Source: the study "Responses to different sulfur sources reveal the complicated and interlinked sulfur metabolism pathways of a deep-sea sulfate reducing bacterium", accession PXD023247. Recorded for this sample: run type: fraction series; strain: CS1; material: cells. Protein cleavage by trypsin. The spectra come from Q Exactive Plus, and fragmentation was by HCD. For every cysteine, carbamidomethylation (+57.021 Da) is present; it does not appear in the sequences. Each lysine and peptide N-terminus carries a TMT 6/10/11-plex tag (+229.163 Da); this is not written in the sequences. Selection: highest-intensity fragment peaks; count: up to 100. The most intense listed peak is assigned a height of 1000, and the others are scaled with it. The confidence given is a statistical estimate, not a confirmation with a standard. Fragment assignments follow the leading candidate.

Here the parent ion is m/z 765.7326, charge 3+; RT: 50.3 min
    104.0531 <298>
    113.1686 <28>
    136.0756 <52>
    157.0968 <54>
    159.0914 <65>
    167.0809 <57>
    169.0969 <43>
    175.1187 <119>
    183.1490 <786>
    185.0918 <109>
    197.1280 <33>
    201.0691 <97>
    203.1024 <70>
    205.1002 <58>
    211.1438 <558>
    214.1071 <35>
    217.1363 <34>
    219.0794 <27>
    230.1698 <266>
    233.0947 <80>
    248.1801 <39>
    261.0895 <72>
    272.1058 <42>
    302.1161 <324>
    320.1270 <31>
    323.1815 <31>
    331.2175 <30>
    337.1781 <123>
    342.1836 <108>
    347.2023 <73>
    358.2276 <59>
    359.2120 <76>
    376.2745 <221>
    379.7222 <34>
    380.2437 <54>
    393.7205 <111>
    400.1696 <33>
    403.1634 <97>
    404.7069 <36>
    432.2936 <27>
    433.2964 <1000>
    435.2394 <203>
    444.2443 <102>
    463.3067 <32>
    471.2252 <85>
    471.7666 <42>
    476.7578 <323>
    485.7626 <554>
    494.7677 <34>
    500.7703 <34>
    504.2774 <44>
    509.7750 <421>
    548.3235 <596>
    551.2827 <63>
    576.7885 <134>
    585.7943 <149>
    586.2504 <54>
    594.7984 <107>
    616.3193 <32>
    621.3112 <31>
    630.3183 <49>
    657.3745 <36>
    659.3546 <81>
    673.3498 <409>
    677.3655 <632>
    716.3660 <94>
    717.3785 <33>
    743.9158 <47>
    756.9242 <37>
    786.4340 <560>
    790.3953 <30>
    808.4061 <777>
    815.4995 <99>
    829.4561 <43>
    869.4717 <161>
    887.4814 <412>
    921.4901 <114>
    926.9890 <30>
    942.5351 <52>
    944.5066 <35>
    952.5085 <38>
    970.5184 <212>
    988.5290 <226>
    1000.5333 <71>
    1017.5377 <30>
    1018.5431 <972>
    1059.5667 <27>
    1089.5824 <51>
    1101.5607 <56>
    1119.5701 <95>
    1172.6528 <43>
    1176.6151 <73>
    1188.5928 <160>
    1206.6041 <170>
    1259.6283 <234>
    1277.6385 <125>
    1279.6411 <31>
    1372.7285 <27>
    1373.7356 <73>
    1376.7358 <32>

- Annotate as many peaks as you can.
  {"y1 +K": 376.27, "y2 +G": 433.30, "y3 +D": 548.32, "y4 +E": 677.37, "y5 +M": 808.41, "y5^2+": 404.71, "y6 +I": 921.49, "y7 +P": 1018.54, "y7^2+": 509.78, "y8 +A": 1089.58, "y9 +S": 1176.62, "b1 +Q": 358.23, "b3 +EW": 673.35, "b4 +L": 786.43, "b5 +T": 887.48, "b6 +T": 988.53, "b7 +M": 1119.57, "b8 +S": 1206.60, "b9 +A": 1277.64, "y4-18": 659.35, "y5-18": 790.40, "y7-18": 1000.53, "y7-18^2+": 500.77, "b5-18": 869.47, "b6-18": 970.52, "b7-18": 1101.56, "b8-18": 1188.59, "b9-18": 1259.63, "internal AP": 169.10, "internal PI-28": 183.15, "internal TT-18": 185.09, "internal MS-18": 201.07, "internal TT": 203.10, "internal TM-28": 205.10, "internal PI": 211.14, "internal MS": 219.08, "internal TM": 233.09, "internal ME": 261.09, "internal TMS-18": 302.12, "internal TMS": 320.13, "internal PIM": 342.18, "internal PIME": 471.23, "internal PIMED": 586.25, "Imm-M": 104.05, "Imm-W": 159.09, "whole tag": 230.17}

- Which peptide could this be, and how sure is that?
  * QEWLTTMSAPIMEDGK - 0.99
Likely also present: ELEDLLIETAR (2+), giving y1 175.12, y3 347.20, b4 716.37, y7 815.50, b6 942.54, y9 1059.57, y10 1172.65